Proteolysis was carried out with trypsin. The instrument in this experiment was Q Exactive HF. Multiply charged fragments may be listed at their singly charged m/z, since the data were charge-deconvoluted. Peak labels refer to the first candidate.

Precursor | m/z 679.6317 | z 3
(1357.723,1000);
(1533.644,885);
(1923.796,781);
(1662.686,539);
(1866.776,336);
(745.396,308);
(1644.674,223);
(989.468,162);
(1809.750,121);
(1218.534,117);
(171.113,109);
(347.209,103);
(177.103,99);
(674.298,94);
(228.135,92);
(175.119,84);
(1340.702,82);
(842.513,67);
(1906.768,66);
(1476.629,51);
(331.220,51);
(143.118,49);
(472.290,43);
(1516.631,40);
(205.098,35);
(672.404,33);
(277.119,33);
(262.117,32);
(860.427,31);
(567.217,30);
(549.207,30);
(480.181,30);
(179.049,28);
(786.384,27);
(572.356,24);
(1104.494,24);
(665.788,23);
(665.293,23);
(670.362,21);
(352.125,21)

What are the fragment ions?
y1 (175.119); y2 (331.220); y6 (745.396); y7 (860.427); y8 (989.468); y9 (1104.494); y10 (1218.534); y11^2 (674.298); y12 (1476.629); y13 (1533.644); y14 (1662.686); y15 (1809.750); y16 (1866.776); y17 (1923.796); b2 (171.113); b3 (228.135); y5-H2O (670.362); y11-H2O^2 (665.293); y14-H2O (1644.674); y17-NH3 (1906.768); a2 (143.118); int(GF-CO) (177.103); int(GF) (205.098); int(GGF) (262.117); int(FE) (277.119); y11-H2O^2 isotope (665.788)

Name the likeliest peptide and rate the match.
LGGFEGEENDEDGEVERR, probability 99%

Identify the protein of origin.
Serine/threonine-protein phosphatase 2A activator (SMACR_03446, A0A8S8ZVF7), residues 311 to 328.

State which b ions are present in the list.
b2 and b3.

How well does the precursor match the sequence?
The m/z calculates to 679.6312, so the error is +0.7 ppm.

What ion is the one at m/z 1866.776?
At m/z 1866.776 the ion is y16, which denotes the last 16 residues (GFEGEENDEDGEVERR), charge 1+.